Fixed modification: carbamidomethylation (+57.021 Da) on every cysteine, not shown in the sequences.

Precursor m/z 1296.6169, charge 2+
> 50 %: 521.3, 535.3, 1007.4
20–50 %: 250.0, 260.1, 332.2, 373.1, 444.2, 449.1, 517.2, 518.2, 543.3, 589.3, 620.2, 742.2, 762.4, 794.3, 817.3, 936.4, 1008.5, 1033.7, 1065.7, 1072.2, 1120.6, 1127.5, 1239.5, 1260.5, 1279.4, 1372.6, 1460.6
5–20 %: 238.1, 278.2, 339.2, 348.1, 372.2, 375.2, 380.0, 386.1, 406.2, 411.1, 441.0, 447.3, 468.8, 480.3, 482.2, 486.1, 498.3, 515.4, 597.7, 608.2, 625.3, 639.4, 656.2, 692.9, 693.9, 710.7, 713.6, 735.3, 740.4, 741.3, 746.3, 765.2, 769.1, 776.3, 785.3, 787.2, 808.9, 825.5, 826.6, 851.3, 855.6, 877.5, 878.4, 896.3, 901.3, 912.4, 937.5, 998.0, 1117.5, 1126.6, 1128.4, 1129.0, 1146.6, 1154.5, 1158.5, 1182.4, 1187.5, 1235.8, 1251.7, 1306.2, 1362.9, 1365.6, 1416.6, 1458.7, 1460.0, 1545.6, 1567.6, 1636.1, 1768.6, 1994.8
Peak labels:
  250.0 a2
  260.1 b2-18 or y2
  278.2 b2
  406.2 b3
  517.2 b4-18
  521.3 y5
  535.3 b4
  620.2 y6
  762.4 y8
  877.5 y9
  1146.6 b10-18
  1239.5 y23(2+)
Potential peptides: {"NYKEPFQAVSSSM(+15.99)TEDAAVFGGLK": "90%"}
Modified residues: oxidation on M13
Explained intensity: 20%
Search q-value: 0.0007
Species: Trichodesmium erythraeum

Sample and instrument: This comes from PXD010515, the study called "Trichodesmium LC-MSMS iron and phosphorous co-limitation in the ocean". The specimen is from Trichodesmium erythraeum IMS101. Protein cleavage by trypsin. These spectra were measured on Orbitrap Fusion. Fragment tolerance: 0.5 m/z.